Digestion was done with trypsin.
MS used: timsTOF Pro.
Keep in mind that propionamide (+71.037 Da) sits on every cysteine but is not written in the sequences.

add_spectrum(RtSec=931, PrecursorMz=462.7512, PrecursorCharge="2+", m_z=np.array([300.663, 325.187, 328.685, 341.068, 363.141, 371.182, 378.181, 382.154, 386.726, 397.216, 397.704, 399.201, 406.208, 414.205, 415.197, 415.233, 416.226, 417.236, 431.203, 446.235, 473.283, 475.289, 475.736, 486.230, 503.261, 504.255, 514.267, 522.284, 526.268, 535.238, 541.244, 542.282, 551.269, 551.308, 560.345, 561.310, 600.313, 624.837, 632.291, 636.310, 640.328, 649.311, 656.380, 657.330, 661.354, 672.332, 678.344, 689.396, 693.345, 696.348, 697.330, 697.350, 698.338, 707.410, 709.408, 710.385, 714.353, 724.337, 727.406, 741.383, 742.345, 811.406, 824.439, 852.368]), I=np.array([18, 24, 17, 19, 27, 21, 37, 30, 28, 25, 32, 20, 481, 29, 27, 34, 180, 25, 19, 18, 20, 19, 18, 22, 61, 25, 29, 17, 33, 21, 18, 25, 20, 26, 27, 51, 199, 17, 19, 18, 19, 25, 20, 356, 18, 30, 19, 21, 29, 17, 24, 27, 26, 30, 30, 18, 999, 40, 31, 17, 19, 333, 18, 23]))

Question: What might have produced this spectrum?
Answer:
1) IPGGPSPGSR: 0.99

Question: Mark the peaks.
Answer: y8 = 714.353, y9^2 = 406.208, y7 = 657.330, y9 = 811.406, y6 = 600.313, y4 = 416.226, y5 = 503.261, y8-17 = 697.330, b4 = 325.187, y5-17 = 486.230, y4-17 = 399.201, y6^2 = 300.663, y8-18 = 696.348